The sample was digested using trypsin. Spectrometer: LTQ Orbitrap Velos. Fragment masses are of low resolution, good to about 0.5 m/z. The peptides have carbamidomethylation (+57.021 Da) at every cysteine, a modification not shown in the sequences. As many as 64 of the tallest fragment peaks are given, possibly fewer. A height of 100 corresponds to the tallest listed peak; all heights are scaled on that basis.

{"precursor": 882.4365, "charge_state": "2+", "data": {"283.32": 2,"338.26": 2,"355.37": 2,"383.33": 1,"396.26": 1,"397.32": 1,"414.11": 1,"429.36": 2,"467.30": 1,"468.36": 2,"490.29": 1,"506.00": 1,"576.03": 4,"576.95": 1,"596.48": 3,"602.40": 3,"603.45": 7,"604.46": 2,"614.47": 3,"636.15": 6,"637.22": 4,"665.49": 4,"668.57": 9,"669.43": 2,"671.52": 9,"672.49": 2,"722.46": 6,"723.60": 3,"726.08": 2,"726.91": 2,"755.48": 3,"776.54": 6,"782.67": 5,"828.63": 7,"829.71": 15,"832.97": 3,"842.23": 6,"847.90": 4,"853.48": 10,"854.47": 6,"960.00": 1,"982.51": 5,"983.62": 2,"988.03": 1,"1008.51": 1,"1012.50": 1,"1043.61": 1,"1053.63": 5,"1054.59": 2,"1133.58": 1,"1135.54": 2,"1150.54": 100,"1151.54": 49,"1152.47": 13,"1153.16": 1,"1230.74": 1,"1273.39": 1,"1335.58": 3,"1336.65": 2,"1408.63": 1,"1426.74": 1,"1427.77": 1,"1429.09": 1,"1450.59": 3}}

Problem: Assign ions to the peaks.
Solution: y10 1150.54; y10 13C 1151.54; y7 853.48; y12 2+ 668.57; y6 722.46; y7 13C 854.47; y9 1053.63; y8 982.51; y10 2+ 576.03; y5 665.49; y6 13C 723.60; y15 2+ 832.97; b6 614.47; y13 1450.59; y12 1335.58; b6-H2O 596.48; b5-H2O 468.36; y2 338.26; y13 2+ 726.08; y12 13C 1336.65; y9 13C 1054.59; y8 13C 983.62

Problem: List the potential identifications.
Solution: VTIDGKPAEMGPTEYR - 99%

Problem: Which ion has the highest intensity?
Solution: m/z 1150.54 is due to y10, that is, the last 10 residues (PAEMGPTEYR), charge 1+.

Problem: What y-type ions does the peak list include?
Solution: y2, y5, y6, y7, y8, y9, y10, y12, y13 and y15.

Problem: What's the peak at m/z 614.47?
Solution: The peak at m/z 614.47 is the ion b6, which here means the first 6 residues (VTIDGK), charge 1+.